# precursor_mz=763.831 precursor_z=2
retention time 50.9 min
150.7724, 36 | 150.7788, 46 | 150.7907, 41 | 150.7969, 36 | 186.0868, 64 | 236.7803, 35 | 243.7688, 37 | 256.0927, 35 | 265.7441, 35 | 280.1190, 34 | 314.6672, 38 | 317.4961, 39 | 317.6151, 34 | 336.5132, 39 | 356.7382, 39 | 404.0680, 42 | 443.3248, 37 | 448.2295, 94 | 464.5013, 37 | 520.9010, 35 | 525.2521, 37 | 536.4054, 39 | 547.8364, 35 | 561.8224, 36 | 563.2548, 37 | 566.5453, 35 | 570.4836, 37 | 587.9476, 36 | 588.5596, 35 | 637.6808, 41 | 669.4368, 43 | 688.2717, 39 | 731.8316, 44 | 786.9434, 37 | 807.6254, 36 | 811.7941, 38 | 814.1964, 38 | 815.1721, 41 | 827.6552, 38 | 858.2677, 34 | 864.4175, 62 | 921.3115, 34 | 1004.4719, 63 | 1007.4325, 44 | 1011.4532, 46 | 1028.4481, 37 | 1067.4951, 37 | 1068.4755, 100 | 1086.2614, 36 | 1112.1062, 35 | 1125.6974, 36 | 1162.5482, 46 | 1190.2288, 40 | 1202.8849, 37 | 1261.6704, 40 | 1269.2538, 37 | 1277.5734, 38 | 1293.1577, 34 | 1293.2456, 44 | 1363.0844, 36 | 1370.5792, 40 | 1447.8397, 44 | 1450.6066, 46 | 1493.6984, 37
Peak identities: 448.2295 [y3]; 563.2548 [y4]; 864.4175 [y7]; 1011.4532 [y8]; 1068.4755 [y9]; 186.0868 [b2]; 1004.4719 [y9-CH4SO]; 1162.5482 [y11-CH4SO]; 1277.5734 [y12-CH4SO]; 731.8316 [precursor-CH4SO++]
Best candidate: GQDSAGM[Oxidation]VTTDWSR
Conf.: 90%
Lower-ranked matches: none
PTMs: oxidation on M7
Monoisotopic mass: 1525.6467 Da
Cleavages seen: 6 of 13
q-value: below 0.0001
Source protein: amidophosphoribosyltransferase (CHLRE_05g234638v5, A0A2K3DSL4)

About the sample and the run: The biological source of the sample is Chlamydomonas reinhardtii. The sample: material: soluble secretome of mating gametes; extract: SDS-PAGE gel slice, tryptic digest. Protease for the digest: trypsin. Instrument | Orbitrap Fusion.